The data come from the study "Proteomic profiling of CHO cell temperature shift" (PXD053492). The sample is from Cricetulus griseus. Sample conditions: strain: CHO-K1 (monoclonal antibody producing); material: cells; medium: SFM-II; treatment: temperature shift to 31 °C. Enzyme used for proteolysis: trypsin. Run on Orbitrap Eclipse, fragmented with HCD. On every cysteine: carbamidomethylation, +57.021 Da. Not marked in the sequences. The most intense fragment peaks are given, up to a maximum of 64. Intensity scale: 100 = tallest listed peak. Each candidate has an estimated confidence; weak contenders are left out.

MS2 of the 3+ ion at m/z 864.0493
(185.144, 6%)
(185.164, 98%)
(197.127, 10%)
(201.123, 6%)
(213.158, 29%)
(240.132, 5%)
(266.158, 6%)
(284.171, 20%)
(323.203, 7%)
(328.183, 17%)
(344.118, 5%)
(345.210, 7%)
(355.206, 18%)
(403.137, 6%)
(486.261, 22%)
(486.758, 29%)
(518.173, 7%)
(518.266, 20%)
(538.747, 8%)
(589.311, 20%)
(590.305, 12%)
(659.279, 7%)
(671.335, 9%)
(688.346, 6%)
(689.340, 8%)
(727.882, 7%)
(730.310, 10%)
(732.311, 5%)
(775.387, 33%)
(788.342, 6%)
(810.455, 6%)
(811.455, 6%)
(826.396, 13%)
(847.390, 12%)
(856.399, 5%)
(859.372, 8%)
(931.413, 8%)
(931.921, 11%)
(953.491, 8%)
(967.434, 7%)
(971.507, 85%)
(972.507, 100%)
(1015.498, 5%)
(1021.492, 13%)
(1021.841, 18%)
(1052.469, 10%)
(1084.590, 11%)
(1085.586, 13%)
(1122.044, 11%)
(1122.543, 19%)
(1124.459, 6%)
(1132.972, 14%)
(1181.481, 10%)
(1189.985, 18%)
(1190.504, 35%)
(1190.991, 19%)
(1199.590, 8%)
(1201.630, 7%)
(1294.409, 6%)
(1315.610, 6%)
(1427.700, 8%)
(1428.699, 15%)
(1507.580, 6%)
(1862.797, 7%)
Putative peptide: VIDCGNAGSCEGGNDLPVWAYAHK (firm)
Calculated monoisotopic mass: 2589.1377 Da; Precursor mass error: -4.5 ppm; Matched intensity: 56%; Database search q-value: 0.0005; Protein: Cathepsin Z (ctsz, Q9EPP7); Residues: 125-148; Taxon: Cricetulus griseus; Peptide ends: one end was not made by the enzyme; Order not shown by the fragments: V1-I2, C4-N6, G8-E11, G12-D15, P17-V18, H23-K24
Peak labels:
185.164: a2
197.127: internal PV
213.158: b2
266.158: y2-18
284.171: y2
328.183: b3
344.118: internal GGND
355.206: y3
403.137: internal CGNA
486.261: y8^2
518.266: y4
589.311: y5
659.279: b6
688.346: internal PVWAYA
730.310: b7
775.387: y6
971.507: y8
972.507: y8 M+1
1084.590: y9
1085.586: y9 M+1
1427.700: y13